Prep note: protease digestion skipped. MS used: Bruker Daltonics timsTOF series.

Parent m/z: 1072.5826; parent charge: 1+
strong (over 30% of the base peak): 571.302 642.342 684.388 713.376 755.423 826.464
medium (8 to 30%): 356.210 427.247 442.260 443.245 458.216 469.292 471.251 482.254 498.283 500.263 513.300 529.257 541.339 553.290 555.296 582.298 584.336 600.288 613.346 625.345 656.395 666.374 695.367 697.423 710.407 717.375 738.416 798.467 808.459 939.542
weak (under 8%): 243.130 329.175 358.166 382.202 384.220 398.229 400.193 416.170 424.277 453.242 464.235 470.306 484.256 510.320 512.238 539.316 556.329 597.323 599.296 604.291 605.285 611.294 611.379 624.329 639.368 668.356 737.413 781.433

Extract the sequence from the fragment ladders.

The neutral mass calculated from the precursor m/z 1072.5826 and charge 1+ is 1071.575 Da.

b ladder as read from the N-terminus, with a proton (1.007) as the base:
b2 243.130: +242.123 = perhaps E + L/I, or K + N (order unknown)
b3 356.210: +113.080 = L/I
b4 469.292: +113.082 = L/I
b5 556.329: +87.037 = S
b6 613.346: +57.017 = G
b7 684.388: +71.042 = A
b8 755.423: +71.035 = A
b9 826.464: +71.041 = A
b10 939.542: +113.078 = L/I
From the last b ion up to MH+ less water: 115.03 = D

These steps get as far as [gap 242.123]LLSGAAALD, leaving the gaps open. Leu and Ile weigh the same, so both are written L.

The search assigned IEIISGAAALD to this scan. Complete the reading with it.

Gap 242.123 -> IE (242.127)
Total: 1071.581 Da calculated, 1071.575 Da from the precursor.

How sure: confident
Peaks accounted for: 604.291: y7; 717.375: y8 +I; 243.130: b2 +IE; 356.210: b3 +I; 469.292: b4 +I; 556.329: b5 +S; 613.346: b6 +G; 684.388: b7 +A; 755.423: b8 +A; 826.464: b9 +A; 939.542: b10 +L; 666.374: b7-18; 737.413: b8-18; 808.459: b9-18; 656.395: a7; 798.467: a9; 329.175: internal ISGA; 443.245: internal EIIS